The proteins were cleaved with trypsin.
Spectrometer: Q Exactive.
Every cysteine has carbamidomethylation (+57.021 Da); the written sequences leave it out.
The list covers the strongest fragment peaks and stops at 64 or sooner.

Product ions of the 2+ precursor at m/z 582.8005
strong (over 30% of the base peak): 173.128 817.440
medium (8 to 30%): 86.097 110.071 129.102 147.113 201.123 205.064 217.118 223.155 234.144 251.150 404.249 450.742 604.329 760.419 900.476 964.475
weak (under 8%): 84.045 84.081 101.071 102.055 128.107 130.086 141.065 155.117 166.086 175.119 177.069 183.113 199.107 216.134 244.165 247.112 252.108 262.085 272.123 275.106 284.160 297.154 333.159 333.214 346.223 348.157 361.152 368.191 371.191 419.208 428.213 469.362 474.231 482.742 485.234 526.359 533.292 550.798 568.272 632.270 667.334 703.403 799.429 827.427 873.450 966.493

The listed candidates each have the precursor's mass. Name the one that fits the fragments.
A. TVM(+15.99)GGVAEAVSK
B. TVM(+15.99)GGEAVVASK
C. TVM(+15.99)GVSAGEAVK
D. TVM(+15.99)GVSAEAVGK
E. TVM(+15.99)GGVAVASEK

A

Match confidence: 99%
Matched peaks: 84.05 (imm. E-H2O), 84.08 (imm. K-NH3), 102.06 (imm. E), 129.10 (y1-H2O), 130.09 (y1-NH3), 147.11 (y1), 173.13 (a2), 177.07 (internal-M(+15.99)G-CO), 183.11 (b2-H2O), 201.12 (b2), 205.06 (internal-M(+15.99)G), 216.13 (y2-H2O), 217.12 (y2-NH3), 234.14 (y2), 247.11 (internal-VM(+15.99)), 262.09 (internal-M(+15.99)GG), 272.12 (internal-AEA), 284.16 (b3-CH4SO), 333.21 (y3), 348.16 (b3), 361.15 (internal-VM(+15.99)GG), 371.19 (internal-VAEA), 404.25 (y4), 450.74 (y10-CH4SO(2+)), 474.23 (y10-NH3(2+)), 482.74 (y10(2+)), 533.29 (y5), 550.80 (prec-CH4SO(2+)), 604.33 (y6), 703.40 (y7), 760.42 (y8), 799.43 (y9-H2O), 817.44 (y9), 900.48 (y10-CH4SO), 964.48 (y10)